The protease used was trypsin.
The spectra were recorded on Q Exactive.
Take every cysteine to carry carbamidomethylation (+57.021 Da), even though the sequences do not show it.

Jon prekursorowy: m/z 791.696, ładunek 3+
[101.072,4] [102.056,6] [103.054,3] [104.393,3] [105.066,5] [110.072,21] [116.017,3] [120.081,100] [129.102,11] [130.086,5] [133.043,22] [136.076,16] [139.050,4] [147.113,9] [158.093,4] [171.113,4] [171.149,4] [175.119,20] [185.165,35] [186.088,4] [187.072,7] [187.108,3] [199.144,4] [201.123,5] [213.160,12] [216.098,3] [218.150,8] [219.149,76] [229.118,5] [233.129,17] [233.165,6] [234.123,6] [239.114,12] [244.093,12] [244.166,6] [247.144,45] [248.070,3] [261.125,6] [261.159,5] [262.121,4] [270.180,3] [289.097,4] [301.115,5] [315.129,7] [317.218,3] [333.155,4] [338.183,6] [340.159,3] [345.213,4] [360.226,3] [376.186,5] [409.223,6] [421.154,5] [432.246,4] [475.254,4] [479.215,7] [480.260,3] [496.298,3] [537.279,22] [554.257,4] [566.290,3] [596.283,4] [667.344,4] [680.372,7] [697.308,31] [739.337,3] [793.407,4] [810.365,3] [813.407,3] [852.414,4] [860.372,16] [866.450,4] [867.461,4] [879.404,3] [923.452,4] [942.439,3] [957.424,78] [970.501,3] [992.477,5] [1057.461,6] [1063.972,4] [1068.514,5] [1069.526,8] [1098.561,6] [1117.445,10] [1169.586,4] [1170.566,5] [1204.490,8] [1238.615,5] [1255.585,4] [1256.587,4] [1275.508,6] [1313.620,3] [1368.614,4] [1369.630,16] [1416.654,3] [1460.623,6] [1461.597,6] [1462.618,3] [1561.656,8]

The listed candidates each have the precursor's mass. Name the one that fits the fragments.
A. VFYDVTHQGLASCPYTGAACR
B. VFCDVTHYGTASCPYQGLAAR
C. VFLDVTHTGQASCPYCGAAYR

Answer: C
Number of matched b and y ions: 4 for A, 3 for B and 22 for C.

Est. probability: 0.99
Assigned peaks:
| m/z | ion |
|---|---|
| 175.119 | y(1) |
| 338.183 | y(2) |
| 409.223 | y(3) |
| 480.260 | y(4) |
| 537.279 | y(5) |
| 697.308 | y(6) |
| 860.372 | y(7) |
| 957.424 | y(8) |
| 479.215 | y(8)^2 |
| 1117.445 | y(9) |
| 1204.490 | y(10) |
| 1275.508 | y(11) |
| 1460.623 | y(13) |
| 1561.656 | y(14) |
| 1063.972 | y(19)^2 |
| 247.144 | b(2) |
| 360.226 | b(3) |
| 475.254 | b(4) |
| 970.501 | b(9) |
| 1098.561 | b(10) |
| 1169.586 | b(11) |
| 1416.654 | b(13) |
| 158.093 | y(1)-NH3 |
| 1238.615 | b(12)-H2O |
| 219.149 | a(2) |
| 186.088 | internal GQ |
| 201.123 | internal VT |
| 229.118 | internal LD |
| 233.129 | internal PY-CO |
| 233.165 | internal FL-CO |
| 239.114 | internal TH |
| 248.070 | internal SC |
| 261.125 | internal PY |
| 261.159 | internal FL |
| 289.097 | internal CGA |
| 340.159 | internal THT |
| 376.186 | internal FLD |
| 421.154 | internal CPY |
| 101.072 | imm(Q) |
| 110.072 | imm(H) |
| 120.081 | imm(F) |
| 133.043 | imm(C(cam)) |
| 136.076 | imm(Y) |
Likely also present: VLGGGESDSVTFDVAK (2+, m/z 790.89): y(1) 147.113, b(2) 213.160, y(2) 218.150, b(3) 270.180, y(3) 317.218, y(4) 432.246, y(10) 1068.514